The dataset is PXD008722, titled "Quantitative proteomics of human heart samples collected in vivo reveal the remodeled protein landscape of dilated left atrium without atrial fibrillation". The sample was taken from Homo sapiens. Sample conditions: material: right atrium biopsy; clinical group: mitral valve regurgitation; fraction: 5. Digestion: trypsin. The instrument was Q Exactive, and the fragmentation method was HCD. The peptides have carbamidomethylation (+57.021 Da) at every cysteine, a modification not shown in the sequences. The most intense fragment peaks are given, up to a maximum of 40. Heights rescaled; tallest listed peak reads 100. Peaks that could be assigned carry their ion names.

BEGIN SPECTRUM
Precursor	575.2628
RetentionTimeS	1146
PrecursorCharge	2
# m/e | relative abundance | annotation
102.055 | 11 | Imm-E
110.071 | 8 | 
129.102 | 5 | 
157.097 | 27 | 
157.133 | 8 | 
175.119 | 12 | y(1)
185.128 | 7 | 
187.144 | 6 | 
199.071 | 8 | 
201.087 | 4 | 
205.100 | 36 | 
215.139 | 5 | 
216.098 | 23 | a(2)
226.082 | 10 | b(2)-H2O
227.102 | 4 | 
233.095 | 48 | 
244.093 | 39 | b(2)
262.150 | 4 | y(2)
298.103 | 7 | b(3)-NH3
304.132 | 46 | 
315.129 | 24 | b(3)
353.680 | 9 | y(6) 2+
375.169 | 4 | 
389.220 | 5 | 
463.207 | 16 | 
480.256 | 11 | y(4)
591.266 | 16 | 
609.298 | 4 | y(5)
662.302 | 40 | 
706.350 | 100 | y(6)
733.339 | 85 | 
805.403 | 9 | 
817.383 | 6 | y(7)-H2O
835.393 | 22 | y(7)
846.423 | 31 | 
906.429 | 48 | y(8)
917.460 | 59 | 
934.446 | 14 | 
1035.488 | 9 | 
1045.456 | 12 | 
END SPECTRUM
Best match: NEAEPEFASR
Match confidence: 99%
Calculated mass: 1148.5098 Da; Bonds covered: 7 of 9; Taxon: Homo sapiens; Neutral mass: 1148.511 Da